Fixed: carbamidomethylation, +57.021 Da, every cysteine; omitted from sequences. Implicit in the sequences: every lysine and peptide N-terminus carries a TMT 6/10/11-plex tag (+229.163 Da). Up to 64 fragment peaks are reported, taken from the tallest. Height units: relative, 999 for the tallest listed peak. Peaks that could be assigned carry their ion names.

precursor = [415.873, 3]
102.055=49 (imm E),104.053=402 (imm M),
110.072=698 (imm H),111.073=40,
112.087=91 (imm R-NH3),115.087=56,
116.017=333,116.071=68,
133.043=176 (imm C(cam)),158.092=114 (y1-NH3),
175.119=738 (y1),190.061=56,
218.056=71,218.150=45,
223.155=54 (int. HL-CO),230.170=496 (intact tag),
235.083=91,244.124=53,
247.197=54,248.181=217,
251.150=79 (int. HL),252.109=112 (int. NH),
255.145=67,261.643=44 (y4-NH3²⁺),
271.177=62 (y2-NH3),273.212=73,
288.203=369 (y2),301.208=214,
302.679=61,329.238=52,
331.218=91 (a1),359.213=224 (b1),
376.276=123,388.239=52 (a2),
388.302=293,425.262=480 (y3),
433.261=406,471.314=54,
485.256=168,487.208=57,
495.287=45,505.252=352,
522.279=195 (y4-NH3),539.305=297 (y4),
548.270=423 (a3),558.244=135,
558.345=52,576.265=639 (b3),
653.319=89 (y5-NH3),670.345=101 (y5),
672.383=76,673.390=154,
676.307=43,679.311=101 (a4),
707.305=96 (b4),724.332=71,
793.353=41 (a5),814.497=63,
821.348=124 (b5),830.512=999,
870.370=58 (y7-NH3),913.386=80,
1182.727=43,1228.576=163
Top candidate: EGCMNHLR (0.99)
Formula: C47[13C]4H85N16[15N]O15S2
Calculated monoisotopic mass: 1244.5957 Da
Backbone bonds with an ion: 6 of 7
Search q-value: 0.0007

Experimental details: The sample comes from Staphylococcus aureus. The sample: tmt mix: ticagrelor doses and temperatures (2D thermal proteome profiling). The protease used was trypsin. Spectra were acquired on Q Exactive.